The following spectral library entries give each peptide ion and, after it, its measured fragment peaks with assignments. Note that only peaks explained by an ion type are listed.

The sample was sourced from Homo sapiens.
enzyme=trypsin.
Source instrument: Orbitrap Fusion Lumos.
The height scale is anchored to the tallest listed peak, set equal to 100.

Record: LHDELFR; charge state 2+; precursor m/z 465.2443
110.070 40 immonium H
120.080 18 immonium F
158.091 6 y1-NH3
175.118 25 y1
223.154 18 a2
251.149 38 b2
253.092 10 HD internal
322.186 6 y2
358.161 5 DEL internal
408.703 91 y6²⁺
435.272 9 y3
564.314 31 y4
679.341 100 y5
816.405 10 y6
Match probability: 99%